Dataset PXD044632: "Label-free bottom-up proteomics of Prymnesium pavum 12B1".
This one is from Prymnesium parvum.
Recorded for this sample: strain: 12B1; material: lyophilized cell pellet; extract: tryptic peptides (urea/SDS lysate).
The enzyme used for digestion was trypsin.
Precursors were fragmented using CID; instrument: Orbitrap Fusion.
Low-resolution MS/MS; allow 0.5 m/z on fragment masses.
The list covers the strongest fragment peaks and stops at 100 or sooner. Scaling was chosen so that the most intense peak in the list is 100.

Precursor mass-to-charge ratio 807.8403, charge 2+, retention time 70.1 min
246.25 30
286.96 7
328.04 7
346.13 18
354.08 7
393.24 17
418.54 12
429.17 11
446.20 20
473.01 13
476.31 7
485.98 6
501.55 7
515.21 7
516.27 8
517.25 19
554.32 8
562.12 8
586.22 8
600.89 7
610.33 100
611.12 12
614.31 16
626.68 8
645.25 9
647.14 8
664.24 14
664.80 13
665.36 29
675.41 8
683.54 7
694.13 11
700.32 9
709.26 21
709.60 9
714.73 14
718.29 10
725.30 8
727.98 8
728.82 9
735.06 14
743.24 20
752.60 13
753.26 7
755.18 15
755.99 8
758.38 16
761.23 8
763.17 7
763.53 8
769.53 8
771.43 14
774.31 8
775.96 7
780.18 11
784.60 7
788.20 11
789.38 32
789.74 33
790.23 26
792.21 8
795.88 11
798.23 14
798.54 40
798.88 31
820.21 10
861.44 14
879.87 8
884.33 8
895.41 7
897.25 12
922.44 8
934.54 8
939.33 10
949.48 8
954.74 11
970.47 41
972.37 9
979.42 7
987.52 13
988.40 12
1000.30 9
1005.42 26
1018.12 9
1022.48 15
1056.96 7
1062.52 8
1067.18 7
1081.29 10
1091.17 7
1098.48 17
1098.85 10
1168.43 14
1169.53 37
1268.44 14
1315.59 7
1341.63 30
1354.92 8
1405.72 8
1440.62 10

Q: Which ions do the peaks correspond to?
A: y(3)+ 393.24; y(5)+ 610.33; y(6)+ 709.26; y(8)+ 970.47; y(8)++ 485.98; y(9)+ 1098.48; y(10)+ 1169.53; y(12)+ 1341.63; y(13)++ 727.98; b(4)+ 446.20; b(5)+ 517.25; b(6)+ 645.25; b(9)+ 1005.42; b(10)+ 1062.52; b(13)+ 1440.62; b(7)-NH3+ 788.20; b(9)-H2O+ 987.52; y(2)+ or a(2)+ 246.25; precursor-H2O++ 798.54

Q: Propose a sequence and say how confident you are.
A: C(cam)LGDAQC(cam)TVGC(cam)FAR
Confidence: firm

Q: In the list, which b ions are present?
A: b4, b5, b6, b9, b10 and b13.

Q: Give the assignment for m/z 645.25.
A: The signal at m/z 645.25 corresponds to b(6)+, namely the first 6 residues (CLGDAQ), charge 1+.

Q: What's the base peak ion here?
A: m/z 610.33 is due to y(5)+, that is, the last 5 residues (GCFAR), charge 1+.

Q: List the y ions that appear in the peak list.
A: y3, y5, y6, y8, y9, y10, y12 and y13.